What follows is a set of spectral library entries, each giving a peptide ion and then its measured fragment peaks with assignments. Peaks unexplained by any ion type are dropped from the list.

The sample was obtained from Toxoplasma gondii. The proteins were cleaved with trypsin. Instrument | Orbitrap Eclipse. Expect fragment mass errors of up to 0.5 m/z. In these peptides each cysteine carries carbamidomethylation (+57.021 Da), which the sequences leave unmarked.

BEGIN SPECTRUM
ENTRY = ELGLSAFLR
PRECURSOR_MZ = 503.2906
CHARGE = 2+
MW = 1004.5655
Peak m/z             relative abundance % assignment
--------------------------------------------------------------
86.11                100                  imm. L/I
120.05               45                   imm. F
175.05               30                   y1
215.18               35                   a2
243.17               11                   b2
288.18               13                   y2
435.46               19                   y3
494.57               13                   precursor-H2O^2+
506.35               19                   y4
571.42               11                   b6
593.43               71                   y5
594.40               20                   y5 isotope
763.51               55                   y7
764.50               21                   y7 isotope
END SPECTRUM
Estimated confidence: 99%

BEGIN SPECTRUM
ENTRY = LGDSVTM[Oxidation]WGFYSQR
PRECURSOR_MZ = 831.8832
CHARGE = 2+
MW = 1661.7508
Peak m/z             relative abundance % assignment
--------------------------------------------------------------
120.02               31                   imm. F
175.17               38                   y1
553.30               36                   y4
700.45               50                   y5
757.42               85                   y6
758.44               49                   y6 isotope
943.49               100                  y7
944.54               53                   y7 isotope
1191.69              55                   y9
1192.60              28                   y9 isotope
END SPECTRUM
Estimated confidence: 99%

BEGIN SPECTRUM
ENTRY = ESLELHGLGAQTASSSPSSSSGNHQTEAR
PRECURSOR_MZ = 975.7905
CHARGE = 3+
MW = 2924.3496
Peak m/z             relative abundance % assignment
--------------------------------------------------------------
175.07               24                   y1
246.21               31                   y2
312.19               20                   b3-H2O
476.27               27                   y4
544.16               24                   y10^2+
587.34               27                   y5-NH3 or y11^2+
604.50               34                   y5
679.55               93                   y13^2+
709.47               30                   b6
722.89               33                   y14^2+
766.47               32                   b7 or y15^2+
785.83               34                   y24^3+
810.24               28                   y16^2+
912.53               24                   y8
970.11               59                   precursor-H2O^3+
999.59               24                   y9
1007.61              30                   b10 or b21^2+
1086.61              31                   y10
1109.14              33                   y23^2+
1135.67              30                   b11
1173.60              29                   y11
1177.94              47                   y24^2+
1260.71              38                   y12
1340.68              22                   b27^2+ or y13-NH3
1357.75              100                  y13
1358.76              65                   y13 isotope
1444.74              21                   y14
1445.78              20                   y14 isotope
1531.72              23                   y15
END SPECTRUM
Estimated confidence: 99%